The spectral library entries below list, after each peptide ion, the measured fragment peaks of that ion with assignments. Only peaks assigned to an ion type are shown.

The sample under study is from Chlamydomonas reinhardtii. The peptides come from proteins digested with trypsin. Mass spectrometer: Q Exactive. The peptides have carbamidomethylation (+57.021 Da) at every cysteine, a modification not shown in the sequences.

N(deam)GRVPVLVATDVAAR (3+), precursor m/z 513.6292
{317.193, 0.116} <y3>, {416.259, 0.158} <y4>, {418.752, 0.146} <b8++>, {507.262, 0.163} <b5-H2O>, {531.290, 0.084} <y5>, {596.351, 0.110} <a6>, {624.352, 0.267} <b6>, {632.338, 0.711} <y6>
{685.370, 0.097} <y7-H2O>, {703.368, 0.215} <y7>, {709.433, 0.139} <a7>, {737.432, 1.000} <b7>, {802.428, 0.107} <y8>, {836.495, 0.236} <b8>, {907.537, 0.082} <b9>
Confidence: good